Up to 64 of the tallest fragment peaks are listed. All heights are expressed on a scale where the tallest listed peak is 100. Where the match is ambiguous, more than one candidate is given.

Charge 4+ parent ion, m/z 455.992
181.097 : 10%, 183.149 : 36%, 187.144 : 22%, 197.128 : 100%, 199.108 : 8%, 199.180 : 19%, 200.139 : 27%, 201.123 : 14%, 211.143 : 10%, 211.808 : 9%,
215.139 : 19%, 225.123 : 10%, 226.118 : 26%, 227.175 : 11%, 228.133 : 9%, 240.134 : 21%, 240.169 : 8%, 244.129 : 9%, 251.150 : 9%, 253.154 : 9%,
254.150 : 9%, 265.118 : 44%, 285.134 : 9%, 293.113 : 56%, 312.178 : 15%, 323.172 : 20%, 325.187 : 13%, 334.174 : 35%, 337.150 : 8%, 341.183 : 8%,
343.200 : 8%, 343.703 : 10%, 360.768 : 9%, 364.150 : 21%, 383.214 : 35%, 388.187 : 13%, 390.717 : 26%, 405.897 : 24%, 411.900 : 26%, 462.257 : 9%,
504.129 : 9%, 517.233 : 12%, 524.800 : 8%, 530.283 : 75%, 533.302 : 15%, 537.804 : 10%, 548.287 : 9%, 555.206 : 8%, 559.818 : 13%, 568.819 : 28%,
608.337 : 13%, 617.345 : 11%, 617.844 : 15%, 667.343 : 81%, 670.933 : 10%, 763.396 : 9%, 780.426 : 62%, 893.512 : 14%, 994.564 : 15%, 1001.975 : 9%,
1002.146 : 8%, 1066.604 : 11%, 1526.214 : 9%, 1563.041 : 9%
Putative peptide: (pyro)-EIYEAPAATILHFAHR, likely, 70%
Fragment annotation: 197.128 is a2; 667.343 is y5; 530.283 is y4; 780.426 is y6; 293.113 is int. YE; 265.118 is int. YE-CO; 334.174 is y5++; 383.214 is y3; 568.819 is y10++; 226.118 is int. AAT-H2O; 390.717 is y6++; 411.900 is y11+++; 187.144 is int. TI-CO; 364.150 is int. YEA; 240.134 is int. APA; 199.180 is int. IL-CO; 215.139 is int. TI; 312.178 is y2; 533.302 is y9++; 994.564 is y8; 617.844 is y11++ M+1; 893.512 is y7; 559.818 is y10-H2O++; 608.337 is y11-H2O++; 388.187 is b3; 517.233 is b4; 617.345 is y11++; 227.175 is int. IL; 225.123 is b2; 763.396 is y6-NH3; 285.134 is int. HF; 244.129 is int. AAT; 251.150 is int. LH; 341.183 is int. PAAT

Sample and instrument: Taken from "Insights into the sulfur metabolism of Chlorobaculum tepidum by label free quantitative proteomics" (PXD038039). Sample source (organism): Chlorobaculum tepidum TLS. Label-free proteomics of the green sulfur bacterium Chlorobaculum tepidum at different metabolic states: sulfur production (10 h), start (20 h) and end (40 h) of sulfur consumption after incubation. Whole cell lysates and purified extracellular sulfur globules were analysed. Experimental condition: material: whole cell lysate; time: 40 hours post incubation. The digest was prepared with trypsin. Which fragmentation method? HCD.